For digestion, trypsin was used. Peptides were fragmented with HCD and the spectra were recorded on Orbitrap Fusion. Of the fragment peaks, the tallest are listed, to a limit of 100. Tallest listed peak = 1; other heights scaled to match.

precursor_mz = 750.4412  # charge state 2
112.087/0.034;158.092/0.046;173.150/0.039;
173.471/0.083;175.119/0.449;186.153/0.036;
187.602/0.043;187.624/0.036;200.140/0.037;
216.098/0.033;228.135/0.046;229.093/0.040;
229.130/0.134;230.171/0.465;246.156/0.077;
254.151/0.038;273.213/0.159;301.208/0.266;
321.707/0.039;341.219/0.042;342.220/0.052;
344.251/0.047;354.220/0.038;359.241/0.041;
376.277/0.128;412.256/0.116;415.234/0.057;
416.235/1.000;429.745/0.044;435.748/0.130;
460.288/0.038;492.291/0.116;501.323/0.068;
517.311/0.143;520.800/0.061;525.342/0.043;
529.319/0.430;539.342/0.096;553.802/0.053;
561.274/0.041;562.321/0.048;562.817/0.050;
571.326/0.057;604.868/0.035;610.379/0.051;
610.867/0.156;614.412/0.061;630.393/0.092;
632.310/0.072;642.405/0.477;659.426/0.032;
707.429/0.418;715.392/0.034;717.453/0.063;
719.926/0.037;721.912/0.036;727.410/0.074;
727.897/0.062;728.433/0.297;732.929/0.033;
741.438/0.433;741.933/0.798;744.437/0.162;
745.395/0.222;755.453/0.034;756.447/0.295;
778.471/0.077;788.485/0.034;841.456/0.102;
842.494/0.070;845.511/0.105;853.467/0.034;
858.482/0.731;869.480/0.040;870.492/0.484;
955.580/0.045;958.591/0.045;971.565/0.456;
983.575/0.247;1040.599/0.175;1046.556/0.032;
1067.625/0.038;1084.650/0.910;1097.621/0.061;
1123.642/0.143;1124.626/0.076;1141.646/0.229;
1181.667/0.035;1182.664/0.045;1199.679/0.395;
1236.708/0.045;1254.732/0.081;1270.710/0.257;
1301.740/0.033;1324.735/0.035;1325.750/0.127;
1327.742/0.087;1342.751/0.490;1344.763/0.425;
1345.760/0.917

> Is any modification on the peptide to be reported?
Yes, it has a TMT 6/10/11-plex tag on the N-terminus.

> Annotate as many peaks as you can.
| m/z | ion |
|---|---|
| 416.235 | b2 |
| 1084.650 | y10 |
| 741.933 | precursor-NH3++ |
| 858.482 | y8 |
| 870.492 | b6 |
| 642.405 | b4 |
| 230.171 | intact tag |
| 971.565 | y9 |
| 175.119 | y1 |
| 741.438 | precursor-H2O++ |
| 529.319 | b3 |
| 1199.679 | y11 |
| 756.447 | b5 |
| 301.208 | b1 |
| 983.575 | b7 |
| 1141.646 | b9 |
| 1040.599 | b8 |
| 744.437 | y7 |
| 273.213 | a1 |
| 1123.642 | b9-H2O |
| 517.311 | y5 |
| 229.130 | y2-NH3 |
| 841.456 | y8-NH3 |
| 630.393 | y6 |
| 1254.732 | b10 |
| 246.156 | y2 |
| 1124.626 | b9-NH3 |
| 727.410 | y7-NH3 |
| 842.494 | a6 |
| 501.323 | a3 |
| 614.412 | a4 |
| 228.135 | internal IN |
| 158.092 | y1-NH3 |
| 1182.664 | y11-H2O 13C |
| 1236.708 | b10-H2O |
| 955.580 | a7 |
| 429.745 | y8++ |
| 341.219 | internal LIN |
| 359.241 | y3 |
| 229.093 | internal NN |
| 460.288 | y4 |
| 1067.625 | y10-NH3 |
| 200.140 | internal IN-CO |
| 1181.667 | y11-H2O |
| 112.087 | immonium R-NH3 |
| 853.467 | b6-NH3 |

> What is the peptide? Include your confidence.
[TMT6plex]-ADLINNLGTIAR [0.99]

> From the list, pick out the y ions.
y1, y2, y3, y4, y5, y6, y7, y8, y9, y10 and y11.